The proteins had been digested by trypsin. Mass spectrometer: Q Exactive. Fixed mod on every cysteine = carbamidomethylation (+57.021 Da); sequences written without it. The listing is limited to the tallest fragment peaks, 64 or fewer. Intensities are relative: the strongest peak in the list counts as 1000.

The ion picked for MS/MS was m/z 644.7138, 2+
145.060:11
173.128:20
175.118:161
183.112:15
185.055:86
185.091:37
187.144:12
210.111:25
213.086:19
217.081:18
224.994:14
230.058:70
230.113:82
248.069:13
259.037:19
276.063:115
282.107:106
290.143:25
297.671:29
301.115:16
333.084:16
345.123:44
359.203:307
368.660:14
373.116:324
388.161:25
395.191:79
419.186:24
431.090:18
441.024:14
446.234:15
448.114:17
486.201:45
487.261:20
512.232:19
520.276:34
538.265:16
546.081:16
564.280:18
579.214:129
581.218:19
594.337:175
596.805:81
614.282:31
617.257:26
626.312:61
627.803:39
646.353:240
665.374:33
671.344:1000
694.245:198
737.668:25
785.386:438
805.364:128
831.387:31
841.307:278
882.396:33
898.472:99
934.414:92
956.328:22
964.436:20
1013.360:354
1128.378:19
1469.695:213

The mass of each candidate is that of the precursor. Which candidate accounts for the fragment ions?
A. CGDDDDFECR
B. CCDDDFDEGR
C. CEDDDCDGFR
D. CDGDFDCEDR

D; CDGDFDCEDR. Matched b and y ions per candidate: 6 for A, 2 for B, 2 for C and 12 for D.

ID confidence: 0.99
Annotation:
175.118: y1+
248.069: a2+
276.063: b2+
290.143: y2+
333.084: b3+
419.186: y3+
448.114: b4+
579.214: y4+
694.245: y5+
841.307: y6+
956.328: y7+
1013.360: y8+
1128.378: y9+